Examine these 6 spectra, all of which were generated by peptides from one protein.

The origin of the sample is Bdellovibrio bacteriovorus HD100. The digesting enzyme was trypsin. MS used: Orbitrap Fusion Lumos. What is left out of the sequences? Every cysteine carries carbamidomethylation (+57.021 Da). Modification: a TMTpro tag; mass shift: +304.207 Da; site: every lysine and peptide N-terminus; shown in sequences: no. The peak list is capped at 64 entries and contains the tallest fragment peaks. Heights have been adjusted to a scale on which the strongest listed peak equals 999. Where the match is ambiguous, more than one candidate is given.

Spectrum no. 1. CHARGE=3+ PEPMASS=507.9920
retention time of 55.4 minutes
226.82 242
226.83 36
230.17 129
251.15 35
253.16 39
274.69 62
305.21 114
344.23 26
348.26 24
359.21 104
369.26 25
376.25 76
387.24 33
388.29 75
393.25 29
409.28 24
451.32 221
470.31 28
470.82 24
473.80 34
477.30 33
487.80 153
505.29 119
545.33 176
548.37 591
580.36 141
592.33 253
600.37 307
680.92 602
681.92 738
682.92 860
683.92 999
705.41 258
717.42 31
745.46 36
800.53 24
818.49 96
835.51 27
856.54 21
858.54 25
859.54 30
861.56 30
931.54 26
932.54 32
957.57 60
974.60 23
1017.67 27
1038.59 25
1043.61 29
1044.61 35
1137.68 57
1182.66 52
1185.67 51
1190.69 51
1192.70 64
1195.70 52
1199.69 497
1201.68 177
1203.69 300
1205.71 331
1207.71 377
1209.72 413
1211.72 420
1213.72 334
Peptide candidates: {"AESLLRPK": "confident, 99%"}
What each peak is: 274.69 = y2++ | 305.21 = whole tag | 344.23 = y3-NH3++ | 348.26 = a1+ | 376.25 = b1+ | 409.28 = y4++ | 451.32 = y1+ | 477.30 = a2+ | 487.80 = b6++ | 505.29 = b2+ | 548.37 = y2+ | 592.33 = b3+ | 705.41 = b4+ | 800.53 = y4-NH3+ | 818.49 = b5+ | 957.57 = b6-NH3+ | 974.60 = b6+ | 1017.67 = y6+

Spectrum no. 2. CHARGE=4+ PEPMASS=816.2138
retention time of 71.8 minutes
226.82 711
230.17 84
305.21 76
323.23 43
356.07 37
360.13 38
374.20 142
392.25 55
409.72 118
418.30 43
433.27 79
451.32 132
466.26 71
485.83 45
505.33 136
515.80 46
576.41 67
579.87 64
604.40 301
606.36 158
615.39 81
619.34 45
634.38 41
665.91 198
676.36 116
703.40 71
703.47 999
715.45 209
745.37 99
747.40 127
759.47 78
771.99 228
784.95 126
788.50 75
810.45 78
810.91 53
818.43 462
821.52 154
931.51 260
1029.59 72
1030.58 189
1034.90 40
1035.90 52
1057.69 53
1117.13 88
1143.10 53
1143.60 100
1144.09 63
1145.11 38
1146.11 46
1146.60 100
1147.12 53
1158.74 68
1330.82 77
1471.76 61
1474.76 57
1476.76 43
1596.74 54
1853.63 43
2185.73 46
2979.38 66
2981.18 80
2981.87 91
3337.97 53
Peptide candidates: {"QADGAALVSSGNNMVLVTATSSKK": "confident, 99%"}
What each peak is: 305.21 = whole tag | 360.13 = internal-NNM | 433.27 = b1+ | 451.32 = y1+ | 485.83 = y3++ | 579.87 = y5++ | 615.39 = y6++ | 619.34 = b3+ | 665.91 = y7++ | 676.36 = b4+ | 715.45 = y8++ | 747.40 = b5+ | 771.99 = y9++ | 818.43 = b6+ | 821.52 = y10++ | 931.51 = b7+ | 1029.59 = y14++ | 1030.58 = b8+ | 1057.69 = y4+ | 1158.74 = y5+ | 1330.82 = y7+ | 1471.76 = b13-H2O+

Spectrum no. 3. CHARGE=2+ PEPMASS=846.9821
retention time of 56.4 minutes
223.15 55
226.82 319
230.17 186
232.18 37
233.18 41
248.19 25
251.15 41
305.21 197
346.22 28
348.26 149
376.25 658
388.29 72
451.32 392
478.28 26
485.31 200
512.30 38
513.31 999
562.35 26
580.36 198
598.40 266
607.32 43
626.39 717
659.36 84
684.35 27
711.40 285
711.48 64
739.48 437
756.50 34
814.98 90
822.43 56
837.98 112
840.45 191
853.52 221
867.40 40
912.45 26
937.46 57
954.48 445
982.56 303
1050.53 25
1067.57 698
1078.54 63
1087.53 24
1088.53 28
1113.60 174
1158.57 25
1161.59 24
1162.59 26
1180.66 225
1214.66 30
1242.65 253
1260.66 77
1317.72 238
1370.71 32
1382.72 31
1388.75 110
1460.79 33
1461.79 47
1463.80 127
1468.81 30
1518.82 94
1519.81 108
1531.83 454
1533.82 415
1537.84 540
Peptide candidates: {"AHILNEMEK": "confident, 99%"}
What each peak is: 223.15 = internal-HI-CO | 251.15 = internal-HI | 305.21 = whole tag | 348.26 = a1+ | 376.25 = b1+ | 451.32 = y1+ | 478.28 = internal-HILN | 485.31 = a2+ | 513.31 = b2+ | 562.35 = y2-H2O+ | 580.36 = y2+ | 598.40 = a3+ | 626.39 = b3+ | 659.36 = y8++ | 711.40 = y3+ | 711.48 = a4+ | 739.48 = b4+ | 822.43 = y4-H2O+ | 837.98 = parent-H2O++ | 840.45 = y4+ | 853.52 = b5+ | 937.46 = y5-NH3+ | 954.48 = y5+ | 982.56 = b6+ | 1067.57 = y6+ | 1113.60 = b7+ | 1180.66 = y7+ | 1214.66 = a8+ | 1242.65 = b8+ | 1317.72 = y8+

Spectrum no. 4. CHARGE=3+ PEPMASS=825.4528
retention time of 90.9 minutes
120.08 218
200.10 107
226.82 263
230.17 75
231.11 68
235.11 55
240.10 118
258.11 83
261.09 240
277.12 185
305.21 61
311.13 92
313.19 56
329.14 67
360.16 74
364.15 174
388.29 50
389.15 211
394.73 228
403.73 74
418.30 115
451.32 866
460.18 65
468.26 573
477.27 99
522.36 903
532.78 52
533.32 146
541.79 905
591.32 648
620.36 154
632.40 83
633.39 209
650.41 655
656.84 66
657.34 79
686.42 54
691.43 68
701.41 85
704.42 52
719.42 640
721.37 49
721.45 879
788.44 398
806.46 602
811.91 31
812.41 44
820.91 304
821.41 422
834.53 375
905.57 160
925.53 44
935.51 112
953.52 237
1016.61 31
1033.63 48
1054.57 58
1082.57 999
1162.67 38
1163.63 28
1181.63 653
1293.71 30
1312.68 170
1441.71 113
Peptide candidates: {"IDSVSFEVMEQALAQAK": "confident, 99%"}
What each peak is: 120.08 = imm(F) | 200.10 = internal-QA | 231.11 = internal-VM | 235.11 = internal-SF | 240.10 = internal-EQ-H2O | 258.11 = internal-EQ | 261.09 = internal-ME | 277.12 = internal-FE | 305.21 = whole tag | 311.13 = internal-EQA-H2O | 313.19 = internal-QAL | 329.14 = internal-EQA | 360.16 = internal-EVM | 364.15 = internal-SFE | 389.15 = internal-MEQ | 418.30 = b1+ | 451.32 = y1+ | 460.18 = internal-MEQA | 522.36 = y2+ | 533.32 = b2+ | 620.36 = b3+ | 632.40 = y3-H2O+ | 633.39 = y3-NH3+ | 650.41 = y3+ | 691.43 = a4+ | 701.41 = b4-H2O+ | 704.42 = y4-NH3+ | 719.42 = b4+ | 721.45 = y4+ | 788.44 = b5-H2O+ | 806.46 = b5+ | 834.53 = y5+ | 905.57 = y6+ | 925.53 = a6+ | 935.51 = b6-H2O+ | 953.52 = b6+ | 1016.61 = y7-NH3+ | 1033.63 = y7+ | 1054.57 = a7+ | 1082.57 = b7+ | 1162.67 = y8+ | 1163.63 = b8-H2O+ | 1181.63 = b8+ | 1293.71 = y9+ | 1312.68 = b9+ | 1441.71 = b10+

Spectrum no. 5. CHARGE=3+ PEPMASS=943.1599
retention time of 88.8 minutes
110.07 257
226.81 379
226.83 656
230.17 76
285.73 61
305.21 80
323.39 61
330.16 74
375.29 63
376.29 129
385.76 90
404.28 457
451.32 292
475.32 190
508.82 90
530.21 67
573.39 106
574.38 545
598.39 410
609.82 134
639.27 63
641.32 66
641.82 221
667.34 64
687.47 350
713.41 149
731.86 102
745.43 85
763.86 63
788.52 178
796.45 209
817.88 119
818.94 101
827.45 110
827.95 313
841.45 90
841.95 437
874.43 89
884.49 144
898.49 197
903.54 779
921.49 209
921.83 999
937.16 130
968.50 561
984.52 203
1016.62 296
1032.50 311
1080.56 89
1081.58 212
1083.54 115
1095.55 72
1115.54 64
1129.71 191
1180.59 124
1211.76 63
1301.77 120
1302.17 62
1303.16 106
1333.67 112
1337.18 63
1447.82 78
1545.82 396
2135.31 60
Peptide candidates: {"VAVLTDILGDEDHLGDM(ox)DFK": "confident, 99%"}
What each peak is: 110.07 = imm(H) | 305.21 = whole tag | 330.16 = internal-LTD | 376.29 = a1+ | 404.28 = b1+ | 451.32 = y1+ | 475.32 = b2+ | 574.38 = b3+ | 598.39 = y2+ | 609.82 = y8-CH4SO++ | 641.82 = y8++ | 687.47 = b4+ | 713.41 = y3+ | 731.86 = y10-CH4SO++ | 763.86 = y10++ | 788.52 = b5+ | 796.45 = y4-CH4SO+ | 841.95 = b13++ | 898.49 = b14++ | 903.54 = b6+ | 921.83 = parent-CH4SO+++ | 937.16 = parent-H2O+++ | 968.50 = y6-CH4SO+ | 984.52 = b16++ | 1016.62 = b7+ | 1032.50 = y6+ | 1081.58 = y7-CH4SO+ | 1115.54 = b18++ | 1129.71 = b8+ | 1301.77 = b10+ | 1333.67 = y9-CH4SO+ | 1545.82 = b12+

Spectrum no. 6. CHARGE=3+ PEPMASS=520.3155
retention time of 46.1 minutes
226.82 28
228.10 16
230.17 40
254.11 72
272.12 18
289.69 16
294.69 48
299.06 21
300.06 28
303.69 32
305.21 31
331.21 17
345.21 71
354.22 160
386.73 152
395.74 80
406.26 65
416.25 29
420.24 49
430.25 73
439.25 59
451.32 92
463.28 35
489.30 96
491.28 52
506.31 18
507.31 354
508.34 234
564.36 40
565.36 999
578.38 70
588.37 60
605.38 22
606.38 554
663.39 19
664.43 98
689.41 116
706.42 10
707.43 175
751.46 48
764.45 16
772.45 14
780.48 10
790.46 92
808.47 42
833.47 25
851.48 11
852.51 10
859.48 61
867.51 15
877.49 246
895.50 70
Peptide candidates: {"TTVTTSVGGK": "confident, 99%"}
What each peak is: 305.21 = whole tag | 406.26 = b1+ | 451.32 = y1+ | 489.30 = b2-H2O+ | 507.31 = b2+ | 508.34 = y2+ | 565.36 = y3+ | 578.38 = a3+ | 588.37 = b3-H2O+ | 606.38 = b3+ | 664.43 = y4+ | 689.41 = b4-H2O+ | 707.43 = b4+ | 751.46 = y5+ | 780.48 = a5+ | 790.46 = b5-H2O+ | 808.47 = b5+ | 852.51 = y6+ | 867.51 = a6+ | 877.49 = b6-H2O+ | 895.50 = b6+

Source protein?
Polyribonucleotide nucleotidyltransferase (pnp, Q6MMS2).

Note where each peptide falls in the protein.
TTVTTSVGGK (3-12), QADGAALVSSGNNMVLVTATSSKK (24-47), AESLLRPK (244-251), VAVLTDILGDEDHLGDMDFK (478-497), IDSVSFEVMEQALAQAK (514-530), AHILNEMEK (534-542).

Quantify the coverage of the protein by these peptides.
The covered part amounts to 88 of 697 residues (13%).